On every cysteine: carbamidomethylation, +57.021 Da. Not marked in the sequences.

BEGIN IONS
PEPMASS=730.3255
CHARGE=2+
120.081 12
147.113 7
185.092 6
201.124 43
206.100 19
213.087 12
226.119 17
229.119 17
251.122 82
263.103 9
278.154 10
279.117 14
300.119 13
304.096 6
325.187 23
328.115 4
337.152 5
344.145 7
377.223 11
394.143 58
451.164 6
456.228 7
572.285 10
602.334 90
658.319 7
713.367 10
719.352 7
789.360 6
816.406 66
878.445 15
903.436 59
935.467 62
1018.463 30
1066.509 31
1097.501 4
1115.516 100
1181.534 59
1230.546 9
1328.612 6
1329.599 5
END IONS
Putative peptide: MFDMGFEPQVMK (prob. 99%)
Elemental formula: C65H98N14O18S3; Explained intensity: 56%; Backbone bonds with an ion: 9 of 11; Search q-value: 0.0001; Residues the ladder does not order: F6-E7, P8-Q9
Marked peaks: immonium F at 120.081, y1 at 147.113, internal PQ at 226.119, a2 at 251.122, internal FD at 263.103, y2 at 278.154, b2 at 279.117, internal DMG at 304.096, internal PQV at 325.187, y3 at 377.223, b3 at 394.143, internal FDMG at 451.164, internal PQVM at 456.228, y5 at 602.334, y6-18 at 713.367, y7 at 878.445, y8 at 935.467, y9 at 1066.509, y10 at 1181.534, y11 at 1328.612

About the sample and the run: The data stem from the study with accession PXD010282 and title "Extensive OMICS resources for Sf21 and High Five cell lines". Species listed for the study: Spodoptera frugiperda and Trichoplusia ni. Experimental condition: strain: High Five; material: cells; extract: tryptic peptides, high pH reversed-phase prefractionated; method: MaxQuant Andromeda peak list, HCD FTMS. Peptides were generated by digestion with trypsin. Note that fragments of known charge are reported as if singly charged.